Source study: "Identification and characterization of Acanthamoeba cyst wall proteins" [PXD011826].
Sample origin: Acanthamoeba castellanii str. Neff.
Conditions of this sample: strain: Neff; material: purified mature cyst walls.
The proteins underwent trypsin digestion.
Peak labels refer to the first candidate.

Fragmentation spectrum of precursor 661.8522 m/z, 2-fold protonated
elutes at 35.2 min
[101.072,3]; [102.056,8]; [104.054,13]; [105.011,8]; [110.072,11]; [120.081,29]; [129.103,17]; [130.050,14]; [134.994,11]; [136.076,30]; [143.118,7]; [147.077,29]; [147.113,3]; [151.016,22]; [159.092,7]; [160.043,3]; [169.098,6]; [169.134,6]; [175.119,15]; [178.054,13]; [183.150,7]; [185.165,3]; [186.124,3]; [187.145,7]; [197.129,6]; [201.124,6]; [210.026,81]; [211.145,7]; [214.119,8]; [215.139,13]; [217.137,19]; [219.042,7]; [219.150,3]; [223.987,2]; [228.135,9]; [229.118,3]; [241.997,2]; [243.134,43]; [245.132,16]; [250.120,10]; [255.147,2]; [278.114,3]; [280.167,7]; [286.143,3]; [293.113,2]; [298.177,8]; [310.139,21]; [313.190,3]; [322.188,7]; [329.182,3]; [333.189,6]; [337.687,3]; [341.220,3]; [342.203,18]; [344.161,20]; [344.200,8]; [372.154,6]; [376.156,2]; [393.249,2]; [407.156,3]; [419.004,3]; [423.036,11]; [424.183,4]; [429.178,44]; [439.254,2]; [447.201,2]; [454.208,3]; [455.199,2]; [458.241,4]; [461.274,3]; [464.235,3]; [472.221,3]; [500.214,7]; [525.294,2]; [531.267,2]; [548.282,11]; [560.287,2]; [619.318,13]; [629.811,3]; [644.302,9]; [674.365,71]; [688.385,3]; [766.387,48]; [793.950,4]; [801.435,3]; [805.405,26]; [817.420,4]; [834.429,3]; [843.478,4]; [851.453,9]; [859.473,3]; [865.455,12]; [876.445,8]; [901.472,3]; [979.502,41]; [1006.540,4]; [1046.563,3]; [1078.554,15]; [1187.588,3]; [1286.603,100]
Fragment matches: 175.119 y1 +R, 322.188 y2 +F, 548.282 y4 +PE, 619.318 y5 +A, 766.387 y6 +F, 865.455 y7 +V, 979.502 y8 +N, 245.132 b2 +ML, 344.200 b3 +V, 458.241 b4 +N, 217.137 a2, 102.056 immonium E, 104.054 immonium M, 120.081 immonium F
Ranking:
* MLVNVFAPEFR	99%
PTMs: none; Mass error: +3.5 ppm; Intensity explained: 21%; Cleavages seen: 8 of 10; Observed mass: 1321.690 Da; Stretches of unproven order: M1-L2, P8-E9